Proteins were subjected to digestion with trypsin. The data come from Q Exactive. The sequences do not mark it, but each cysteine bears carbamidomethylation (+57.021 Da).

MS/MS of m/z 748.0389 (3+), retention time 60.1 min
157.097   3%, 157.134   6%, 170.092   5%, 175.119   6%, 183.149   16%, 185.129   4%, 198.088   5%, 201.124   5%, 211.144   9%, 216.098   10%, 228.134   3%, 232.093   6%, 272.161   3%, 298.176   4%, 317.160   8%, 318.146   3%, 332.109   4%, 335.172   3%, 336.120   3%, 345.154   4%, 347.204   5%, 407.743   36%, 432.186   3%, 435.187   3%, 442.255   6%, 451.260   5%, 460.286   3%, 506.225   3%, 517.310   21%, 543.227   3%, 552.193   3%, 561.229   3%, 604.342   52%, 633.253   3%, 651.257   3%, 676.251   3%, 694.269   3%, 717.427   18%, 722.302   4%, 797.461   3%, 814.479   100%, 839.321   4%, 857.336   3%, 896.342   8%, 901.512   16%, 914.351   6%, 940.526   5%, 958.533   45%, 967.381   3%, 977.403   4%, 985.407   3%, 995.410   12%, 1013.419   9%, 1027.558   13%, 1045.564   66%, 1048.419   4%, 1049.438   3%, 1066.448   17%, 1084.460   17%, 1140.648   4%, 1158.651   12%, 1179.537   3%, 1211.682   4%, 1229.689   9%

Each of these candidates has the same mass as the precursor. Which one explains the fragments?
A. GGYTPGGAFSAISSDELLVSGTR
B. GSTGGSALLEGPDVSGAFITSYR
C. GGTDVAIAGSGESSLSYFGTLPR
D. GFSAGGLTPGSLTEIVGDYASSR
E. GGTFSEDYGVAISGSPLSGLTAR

(E)
Per candidate, the matched b and y ions number 1 for A, 1 for B, 4 for C, 2 for D and 20 for E.

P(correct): 99%
Fragment annotation: 814.48 -> y8; 1045.56 -> y11; 604.34 -> y6; 958.53 -> y10; 407.74 -> y8²⁺; 517.31 -> y5; 717.43 -> y7; 1084.46 -> b11; 1066.45 -> b11-H2O; 183.15 -> internal-PL-CO; 901.51 -> y9; 1027.56 -> y11-H2O; 1158.65 -> y12; 995.41 -> b10-H2O; 216.10 -> b3; 1229.69 -> y13; 1013.42 -> b10; 211.14 -> internal-PL; 896.34 -> b9-H2O; 175.12 -> y1; 914.35 -> b9; 157.13 -> internal-AI-CO; 232.09 -> internal-SGS; 442.26 -> y9-H2O²⁺; 347.20 -> y3; 201.12 -> internal-IS; 198.09 -> b3-H2O; 940.53 -> y10-H2O; 451.26 -> y9²⁺; 1211.68 -> y13-H2O; 185.13 -> internal-AI; 345.15 -> b4-H2O; 298.18 -> internal-SPL; 332.11 -> internal-SED; 839.32 -> b8-H2O; 1140.65 -> y12-H2O; 336.12 -> internal-DYG; 432.19 -> b5-H2O; 694.27 -> b7; 857.34 -> b8; 460.29 -> y4; 228.13 -> internal-GVA; 1179.54 -> b12-H2O; 435.19 -> internal-DYGV; 157.10 -> internal-GV; 272.16 -> internal-AIS; 561.23 -> b6-H2O; 676.25 -> b7-H2O